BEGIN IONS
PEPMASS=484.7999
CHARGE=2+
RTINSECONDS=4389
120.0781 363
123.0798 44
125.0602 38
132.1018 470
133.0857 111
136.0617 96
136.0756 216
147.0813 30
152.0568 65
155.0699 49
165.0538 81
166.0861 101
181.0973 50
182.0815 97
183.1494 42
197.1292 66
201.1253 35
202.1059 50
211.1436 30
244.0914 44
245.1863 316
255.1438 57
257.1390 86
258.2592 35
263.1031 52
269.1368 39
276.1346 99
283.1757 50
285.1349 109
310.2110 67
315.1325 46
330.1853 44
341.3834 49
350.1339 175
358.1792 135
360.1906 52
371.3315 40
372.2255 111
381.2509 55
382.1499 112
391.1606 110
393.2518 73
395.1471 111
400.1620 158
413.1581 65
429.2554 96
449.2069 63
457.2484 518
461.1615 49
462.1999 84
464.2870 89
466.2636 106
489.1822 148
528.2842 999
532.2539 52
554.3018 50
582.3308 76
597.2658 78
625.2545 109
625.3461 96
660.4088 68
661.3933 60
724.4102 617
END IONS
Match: M[+15.9949]PLVAPVIL (confident)
Mods: oxidation on M1; Chemical formula: C46H81N9O11S; Calculated mass: 967.5776 Da; Bond coverage: 6 of 8; Protein: Importin-9 (IPO9, Q96P70); Organism: Homo sapiens; Precursor neutral mass: 967.585 Da; Stretches of unproven order: M1-L3
What each peak is: 528.2842: b5 | 724.4102: b7 | 457.2484: b4 | 132.1018: y1 | 245.1863: y2 | 358.1792: b3 | 429.2554: a4 | 625.3461: b6 | 464.2870: b5-CH4SO | 393.2518: b4-CH4SO | 660.4088: b7-CH4SO | 310.2110: PLV internal | 197.1292: PV internal | 381.2509: PLVA internal | 181.0973: b2-CH4SO | 330.1853: a3 | 183.1494: PL-CO internal | 211.1436: PL internal

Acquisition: Origin (species): Homo sapiens. Recorded for this sample: strain: C1R.B*35:01; material: B-lymphoblastoid cells; genotype: transfected with HLA-B*35:01; treatment: uninfected; extract: HLA class I peptides immunopurified with W6/32 antibody; fraction: pool 1. Digestion protocol: none (no protease). These spectra were measured on Q Exactive.